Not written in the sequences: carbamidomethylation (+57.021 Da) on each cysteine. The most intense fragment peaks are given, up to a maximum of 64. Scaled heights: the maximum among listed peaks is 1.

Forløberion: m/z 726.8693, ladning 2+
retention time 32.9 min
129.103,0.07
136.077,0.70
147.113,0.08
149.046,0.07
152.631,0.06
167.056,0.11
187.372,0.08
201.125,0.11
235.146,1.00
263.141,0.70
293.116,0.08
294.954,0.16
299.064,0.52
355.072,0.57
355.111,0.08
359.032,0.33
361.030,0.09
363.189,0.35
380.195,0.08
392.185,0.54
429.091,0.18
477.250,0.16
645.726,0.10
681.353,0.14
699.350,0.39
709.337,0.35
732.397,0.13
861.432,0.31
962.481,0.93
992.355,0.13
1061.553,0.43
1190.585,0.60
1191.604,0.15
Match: VYQ[Deamidated]VTEQQISEK
How sure: 99%
Also possible: none in contention
Modifications: deamidation on Q3; Chemical formula: C63H101N15O24; Theoretical neutral mass: 1451.7144 Da; Cleavages seen: 7 of 11; Source protein: Transport and Golgi organization protein 1 homolog (MIA3, Q5JRA6); Protein positions: 1208-1219; Taxon: Homo sapiens; Neutral mass: 1451.724 Da
Peak assignments:
129.103,y(1)-H2O
136.077,imm(Y)
147.113,y(1)
201.125,internal VT
235.146,a(2)
263.141,b(2)
293.116,internal YQ[Deamidated]
363.189,y(3)
392.185,b(3)
732.397,y(6)
861.432,y(7)
962.481,y(8)
1061.553,y(9)
1190.585,y(10)

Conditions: Sample: Homo sapiens. The protease used was trypsin. MS2 fragmentation method: HCD.